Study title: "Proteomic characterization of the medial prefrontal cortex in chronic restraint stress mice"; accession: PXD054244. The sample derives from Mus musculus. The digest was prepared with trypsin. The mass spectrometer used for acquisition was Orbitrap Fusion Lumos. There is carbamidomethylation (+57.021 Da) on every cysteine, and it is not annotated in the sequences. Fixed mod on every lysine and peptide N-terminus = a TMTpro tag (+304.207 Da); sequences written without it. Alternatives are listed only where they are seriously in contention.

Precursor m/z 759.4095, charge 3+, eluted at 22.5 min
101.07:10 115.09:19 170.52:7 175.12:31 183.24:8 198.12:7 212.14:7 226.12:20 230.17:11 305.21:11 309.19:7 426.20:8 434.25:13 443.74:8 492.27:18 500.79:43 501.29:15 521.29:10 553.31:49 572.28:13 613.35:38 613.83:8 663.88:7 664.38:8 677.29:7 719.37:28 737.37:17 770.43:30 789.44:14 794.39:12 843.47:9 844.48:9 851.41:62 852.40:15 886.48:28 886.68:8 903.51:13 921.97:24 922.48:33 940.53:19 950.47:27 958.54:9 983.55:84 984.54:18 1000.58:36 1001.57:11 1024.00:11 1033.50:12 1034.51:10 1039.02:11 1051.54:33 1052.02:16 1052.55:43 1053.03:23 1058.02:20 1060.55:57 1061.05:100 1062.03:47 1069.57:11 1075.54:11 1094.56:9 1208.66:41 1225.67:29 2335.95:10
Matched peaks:
101.07	Imm-Q
175.12	y1+
226.12	int PQ
434.25	b1+
443.74	y8-NH3++
492.27	y9-NH3++
500.79	y9++
521.29	b2+
553.31	y5+
613.35	y11++
663.88	y12++
664.38	y12++ M+1
719.37	b4-H2O+
737.37	b4+
770.43	y15++
789.44	y7-NH3+
794.39	b5+
851.41	b6+
886.48	y8-NH3+
903.51	y8+
921.97	y18++
950.47	b7+
983.55	y9-NH3+
1000.58	y9+
1033.50	b8-H2O+
1051.54	b8+
1208.66	y11-NH3+
1225.67	y11+
First choice: ESSEGGVTPQPPPRPPSPR
Estimated confidence: 0.99
Calculated monoisotopic mass: 2275.1881 Da
Intensity explained: 54%
Cleavages seen: 11 of 18
From protein: SH3 and multiple ankyrin repeat domains protein 1 (Shank1, D3YZU1)
Position in protein: 1370-1388
Precursor neutral mass: 2275.207 Da